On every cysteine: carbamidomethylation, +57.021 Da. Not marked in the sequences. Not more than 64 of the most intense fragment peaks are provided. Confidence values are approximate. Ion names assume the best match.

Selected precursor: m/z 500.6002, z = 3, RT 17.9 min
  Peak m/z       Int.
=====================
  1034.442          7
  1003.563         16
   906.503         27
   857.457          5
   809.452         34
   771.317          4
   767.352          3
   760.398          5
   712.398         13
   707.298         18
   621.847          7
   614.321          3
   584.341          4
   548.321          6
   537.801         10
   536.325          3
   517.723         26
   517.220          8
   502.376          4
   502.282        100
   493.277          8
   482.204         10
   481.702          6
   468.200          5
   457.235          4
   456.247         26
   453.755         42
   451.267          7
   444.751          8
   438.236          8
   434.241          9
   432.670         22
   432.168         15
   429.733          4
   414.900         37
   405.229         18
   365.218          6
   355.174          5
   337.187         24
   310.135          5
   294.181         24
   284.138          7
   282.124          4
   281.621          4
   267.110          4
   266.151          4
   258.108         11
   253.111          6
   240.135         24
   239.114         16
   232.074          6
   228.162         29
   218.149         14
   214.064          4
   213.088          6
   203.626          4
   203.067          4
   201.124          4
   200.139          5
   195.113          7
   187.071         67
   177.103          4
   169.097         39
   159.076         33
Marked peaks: 456.247: y4; 584.341: y5 +K; 712.398: y7 +GA; 809.452: y8 +P; 405.229: y8²⁺; 906.503: y9 +P; 453.755: y9²⁺; 1003.563: y10 +P; 502.282: y10²⁺; 537.801: y11²⁺ +A; 621.847: y13²⁺ +PA; 414.900: y13³⁺; 187.071: b2 +DA; 258.108: b3 +A; 438.236: y4-H2O; 444.751: y9-H2O²⁺; 493.277: y10-H2O²⁺; 159.076: a2; 169.097: int AP; 195.113: int PP; 200.139: int AK; 213.088: int PD; 240.135: int AAP; 266.151: int APP; 337.187: int PAAP; 434.241: int PAAPP; 451.267: int PPGAK; 548.321: int PPPGAK
Assignment: DAAPAAPPPGAKPPDK (almost certain)
Molecular formula: C67H106N18O21
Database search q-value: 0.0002
Neutral mass: 1498.779 Da
Residues whose order the peaks leave open: D1-A2, P4-A5, G10-A11, P13-K16

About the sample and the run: The sample was taken from Equus caballus. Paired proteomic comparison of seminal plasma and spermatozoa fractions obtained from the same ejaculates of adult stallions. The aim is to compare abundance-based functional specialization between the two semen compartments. Recorded for this sample: material: spermatozoa (semen pellet). The digesting enzyme was trypsin. Precursors were fragmented using HCD; instrument: Q Exactive HF.